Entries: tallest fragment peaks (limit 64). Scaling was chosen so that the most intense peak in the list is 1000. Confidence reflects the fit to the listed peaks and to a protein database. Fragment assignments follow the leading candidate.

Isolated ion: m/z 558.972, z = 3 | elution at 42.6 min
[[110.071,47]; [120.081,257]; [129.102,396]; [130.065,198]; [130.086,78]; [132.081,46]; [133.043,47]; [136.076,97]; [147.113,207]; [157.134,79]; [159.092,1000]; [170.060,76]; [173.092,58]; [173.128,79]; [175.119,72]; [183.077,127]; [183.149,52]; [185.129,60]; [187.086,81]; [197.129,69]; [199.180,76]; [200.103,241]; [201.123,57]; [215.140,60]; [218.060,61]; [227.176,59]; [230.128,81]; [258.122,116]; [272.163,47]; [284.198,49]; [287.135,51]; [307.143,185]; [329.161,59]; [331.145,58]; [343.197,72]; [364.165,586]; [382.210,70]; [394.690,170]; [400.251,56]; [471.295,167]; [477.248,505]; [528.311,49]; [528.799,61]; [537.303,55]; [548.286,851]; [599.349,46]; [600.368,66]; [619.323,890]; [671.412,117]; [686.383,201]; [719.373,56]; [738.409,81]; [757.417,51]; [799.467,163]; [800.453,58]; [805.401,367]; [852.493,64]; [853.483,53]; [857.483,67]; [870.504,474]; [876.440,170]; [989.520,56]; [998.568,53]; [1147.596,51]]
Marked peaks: y1 at 147.113; y2 at 307.143; y3 at 364.165; y4 at 477.248; y5 at 548.286; y6 at 619.323; y7 at 805.401; y8 at 876.440; y9 at 989.520; y11 at 1147.596; y14²⁺ at 738.409; b2 at 200.103; b3 at 287.135; b5 at 528.311; b7 at 686.383; b8 at 799.467; b9 at 870.504; b10²⁺ at 528.799; y1-H2O at 129.102; y1-NH3 at 130.086; y7-NH3²⁺ at 394.690; b2-NH3 at 183.077; b4-H2O at 382.210; b9-H2O at 852.493; b9-NH3 at 853.483; AL-CO internal at 157.134; SL-CO internal at 173.128; AL internal at 185.129; SL internal at 201.123; GC[+57.0215] internal at 218.060; AW-CO internal at 230.128; AW internal at 258.122; SAL internal at 272.163; AWA internal at 329.161; LGC[+57.0215] internal at 331.145; SALA internal at 343.197; immonium C(cam) at 133.043; immonium W at 159.092
Potential peptides:
1. AQSLKSALAWAALGC[+57.0215]K (99%)
Mods: carbamidomethylation on C15
Molecular formula: C74H123N21O21S
Explained intensity: 79%
Bond coverage: 12 of 15
Measured neutral mass: 1673.894 Da
Stretches of unproven order: A1-Q2, L4-K5, S6-A7

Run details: Sample conditions: run type: standard. MS/MS fragmentation: HCD. The sample consists of synthetic peptides.